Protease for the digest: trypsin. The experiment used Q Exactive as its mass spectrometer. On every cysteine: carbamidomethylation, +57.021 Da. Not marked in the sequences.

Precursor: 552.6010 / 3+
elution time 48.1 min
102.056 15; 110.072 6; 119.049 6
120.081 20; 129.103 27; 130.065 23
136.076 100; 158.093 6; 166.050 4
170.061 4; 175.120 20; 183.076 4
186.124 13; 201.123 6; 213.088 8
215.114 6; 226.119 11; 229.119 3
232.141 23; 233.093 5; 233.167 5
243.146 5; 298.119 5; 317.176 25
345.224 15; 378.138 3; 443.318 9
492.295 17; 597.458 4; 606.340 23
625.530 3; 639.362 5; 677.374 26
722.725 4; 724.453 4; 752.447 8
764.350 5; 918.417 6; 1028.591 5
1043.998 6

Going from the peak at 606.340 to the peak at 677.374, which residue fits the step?
Subtraction gives 71.034, which matches the residue mass of alanine (A) (71.037).

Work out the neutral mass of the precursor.
Result 1654.781 Da; calc: (m/z − 1.00728) × 3.

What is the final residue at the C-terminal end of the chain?
Arginine [R].

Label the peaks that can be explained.
175.120 y1 +R
232.141 y2 +G
345.224 y3 +L
492.295 y4 +F
606.340 y5 +N
677.374 y6 +A
158.093 y1-NH3
215.114 y2-NH3
243.146 NK internal
102.056 Imm-E
120.081 Imm-F
136.076 Imm-Y

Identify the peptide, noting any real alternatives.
{"YNKEWEEANFLGR": "99%"}